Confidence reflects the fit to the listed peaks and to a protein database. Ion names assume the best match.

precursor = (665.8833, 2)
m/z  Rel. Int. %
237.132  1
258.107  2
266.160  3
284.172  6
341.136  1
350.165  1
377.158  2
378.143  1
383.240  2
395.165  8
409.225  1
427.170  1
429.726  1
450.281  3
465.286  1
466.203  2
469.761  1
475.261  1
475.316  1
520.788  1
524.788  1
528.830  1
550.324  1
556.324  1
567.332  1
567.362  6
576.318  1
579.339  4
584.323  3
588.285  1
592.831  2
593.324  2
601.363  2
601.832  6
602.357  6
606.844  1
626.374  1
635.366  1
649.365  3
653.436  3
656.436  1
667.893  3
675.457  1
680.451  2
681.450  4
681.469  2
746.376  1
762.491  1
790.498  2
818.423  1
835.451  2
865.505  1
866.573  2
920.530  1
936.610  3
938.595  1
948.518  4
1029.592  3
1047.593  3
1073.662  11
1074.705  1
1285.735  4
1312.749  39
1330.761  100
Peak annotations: 258.107: b2, 266.160: y2-H2O, 284.172: y2, 377.158: b3-H2O, 378.143: b3-NH3, 383.240: y3, 395.165: b3, 409.225: b7-H2O^2, 466.203: b4, 528.830: y9-NH3^2, 550.324: y5-NH3, 567.362: y5, 584.323: b10-NH3^2, 592.831: b10^2, 601.363: y10^2, 680.451: y6, 818.423: b7-NH3, 835.451: b7, 920.530: a8, 936.610: y8, 948.518: b8, 1029.592: b9-H2O, 1047.593: b9, 1073.662: y9, 1330.761: precursor
First choice: EQHAK(+57.02)LALVHK
Confidence: 90%
Theoretical neutral mass: 1329.7517 Da
Matched intensity: 61%
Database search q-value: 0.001
Protein: SapC surface layer protein (CCNA_00215, A0A0H3C4Q7)
Protein positions: 26-36
Observed mass: 1329.752 Da
Order not shown by the fragments: none

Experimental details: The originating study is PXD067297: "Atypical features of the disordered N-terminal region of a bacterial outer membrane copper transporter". Sample origin: Caulobacter vibrioides NA1000. Sample conditions: strain: NA1000; medium: PYE. Cleavage enzyme: trypsin. These spectra were measured on timsTOF Pro.